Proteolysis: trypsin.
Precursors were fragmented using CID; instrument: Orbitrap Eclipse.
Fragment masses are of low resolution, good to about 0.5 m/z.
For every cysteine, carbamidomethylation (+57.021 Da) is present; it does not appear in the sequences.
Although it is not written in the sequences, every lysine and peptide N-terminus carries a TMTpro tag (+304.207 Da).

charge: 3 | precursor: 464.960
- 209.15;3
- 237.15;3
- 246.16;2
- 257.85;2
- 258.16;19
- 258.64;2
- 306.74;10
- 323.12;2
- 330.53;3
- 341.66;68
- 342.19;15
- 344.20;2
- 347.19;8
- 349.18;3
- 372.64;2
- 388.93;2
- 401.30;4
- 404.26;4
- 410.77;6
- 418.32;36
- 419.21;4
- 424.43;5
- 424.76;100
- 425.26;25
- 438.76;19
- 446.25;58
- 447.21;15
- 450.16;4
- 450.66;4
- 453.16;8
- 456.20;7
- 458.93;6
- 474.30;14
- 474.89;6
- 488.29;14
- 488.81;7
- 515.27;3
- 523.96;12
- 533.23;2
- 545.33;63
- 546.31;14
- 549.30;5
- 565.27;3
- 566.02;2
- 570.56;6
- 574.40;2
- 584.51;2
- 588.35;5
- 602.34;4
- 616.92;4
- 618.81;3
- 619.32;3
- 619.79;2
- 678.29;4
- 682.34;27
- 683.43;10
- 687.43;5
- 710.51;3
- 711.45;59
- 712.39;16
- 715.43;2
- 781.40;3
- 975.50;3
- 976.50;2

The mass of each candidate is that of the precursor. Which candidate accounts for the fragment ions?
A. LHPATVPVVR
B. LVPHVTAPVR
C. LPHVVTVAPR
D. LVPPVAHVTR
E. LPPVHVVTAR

E, sequence LPPVHVVTAR.

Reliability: 0.99
Peak identities:
246.16 y2
258.16 b2 2+
306.74 b3 2+
341.66 y6 2+
347.19 y3
418.32 b1
419.21 b1 13C
424.76 b5 2+
446.25 y4
447.21 y4 13C
474.30 b6 2+
488.29 y9 2+
523.96 b7 2+
545.33 y5
546.31 y5 13C
574.40 b8 2+
682.34 y6
683.43 y6 13C
711.45 b4
712.39 b4 13C
781.40 y7
975.50 y9
976.50 y9 13C